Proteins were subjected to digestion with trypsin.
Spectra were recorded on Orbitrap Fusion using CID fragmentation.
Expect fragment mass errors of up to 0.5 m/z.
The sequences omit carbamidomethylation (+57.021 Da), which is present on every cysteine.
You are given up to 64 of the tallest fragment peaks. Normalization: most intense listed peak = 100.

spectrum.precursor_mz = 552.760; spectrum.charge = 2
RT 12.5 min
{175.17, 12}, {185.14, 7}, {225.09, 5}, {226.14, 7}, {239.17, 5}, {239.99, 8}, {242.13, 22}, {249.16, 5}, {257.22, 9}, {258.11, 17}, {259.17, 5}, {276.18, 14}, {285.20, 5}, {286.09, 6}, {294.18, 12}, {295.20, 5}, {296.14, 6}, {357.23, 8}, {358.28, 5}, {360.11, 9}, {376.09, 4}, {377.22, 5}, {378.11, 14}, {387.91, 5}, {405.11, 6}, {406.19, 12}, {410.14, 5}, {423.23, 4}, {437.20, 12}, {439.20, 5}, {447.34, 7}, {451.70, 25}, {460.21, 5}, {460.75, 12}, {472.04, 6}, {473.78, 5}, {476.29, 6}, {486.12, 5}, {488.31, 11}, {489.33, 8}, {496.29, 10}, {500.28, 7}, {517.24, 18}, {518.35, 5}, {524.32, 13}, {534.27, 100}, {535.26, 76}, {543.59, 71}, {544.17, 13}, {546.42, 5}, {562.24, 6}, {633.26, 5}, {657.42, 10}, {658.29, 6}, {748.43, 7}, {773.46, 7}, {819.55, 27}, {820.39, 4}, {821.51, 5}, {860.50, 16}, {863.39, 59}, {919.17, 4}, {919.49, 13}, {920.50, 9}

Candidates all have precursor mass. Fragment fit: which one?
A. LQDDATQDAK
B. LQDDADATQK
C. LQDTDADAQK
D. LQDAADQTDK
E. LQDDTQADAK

LQDDADATQK, candidate B.

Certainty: 0.99
What each peak is:
| m/z | ion |
|---|---|
| 543.59 | parent-H2O^2 |
| 863.39 | y8 |
| 242.13 | b2 |
| 258.11 | y2-NH3 |
| 496.29 | y9^2 |
| 257.22 | y2-H2O |
| 357.23 | b3 |
| 447.34 | y4 |
| 748.43 | y7 |
| 562.24 | y5 |
| 633.26 | y6 |
| 225.09 | b2-NH3 |
| 376.09 | y3 |